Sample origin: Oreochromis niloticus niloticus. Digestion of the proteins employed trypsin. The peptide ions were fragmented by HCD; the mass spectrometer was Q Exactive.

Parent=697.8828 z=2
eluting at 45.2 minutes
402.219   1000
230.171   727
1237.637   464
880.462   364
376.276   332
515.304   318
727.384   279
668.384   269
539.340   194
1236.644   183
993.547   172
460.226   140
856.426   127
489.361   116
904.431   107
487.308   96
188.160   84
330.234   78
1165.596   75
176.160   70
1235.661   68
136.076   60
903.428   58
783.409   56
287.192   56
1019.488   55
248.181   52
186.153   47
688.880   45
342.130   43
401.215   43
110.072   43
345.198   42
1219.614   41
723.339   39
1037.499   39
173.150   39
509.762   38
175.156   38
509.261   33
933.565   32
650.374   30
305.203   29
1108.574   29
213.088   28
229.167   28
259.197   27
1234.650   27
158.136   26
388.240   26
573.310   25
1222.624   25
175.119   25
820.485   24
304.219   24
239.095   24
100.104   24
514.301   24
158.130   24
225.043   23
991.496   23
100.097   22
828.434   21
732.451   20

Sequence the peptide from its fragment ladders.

With a charge of 2+, the precursor at m/z 697.8828 amounts to 1393.751 Da as a neutral molecule.

y series from the C-terminal end, starting value H2O + H+ (19.018):
y1 376.276: +357.258 = K(+229.16)
y2 539.340: +163.064 = Y
y3 668.384: +129.044 = E
y4 783.409: +115.025 = D
y5 880.462: +97.053 = P
y6 993.547: +113.085 = L/I
y7 1108.574: +115.027 = D
From the last y ion up to MH+: 286.18 = G with the terminal +229.16

We read the b series from the N-terminus, starting from a proton (1.007):
b1 287.192: +286.185 = G with the terminal +229.16
b2 402.219: +115.027 = D
b3 515.304: +113.085 = L/I
b5 727.384: +212.080 = a gap consistent with D + P
b6 856.426: +129.042 = E
b7 1019.488: +163.062 = Y
From the final b ion to the whole peptide (MH+ minus water): 357.26 = K(+229.16)

The assignment is (+229.16)-GDLPDEYK(+229.16), and calculation gives its mass as 1393.749 Da. The steps do not tell L from I, so the letters chosen there are not shown by the ladders.

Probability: 99%
Peaks accounted for: y1 (376.28); y2 (539.34); y3 (668.38); y4 (783.41); y5 (880.46); y6 (993.55); y7 (1108.57); b1 (287.19); b2 (402.22); b3 (515.30); b5 (727.38); b6 (856.43); b7 (1019.49); y3-H2O (650.37); a1 (259.20); a3 (487.31); a6 (828.43); a7 (991.50); precursor-H2O^2 (688.88); internal-PD (213.09); internal-PDE (342.13); Imm-Y (136.08); cleaved tag (230.17)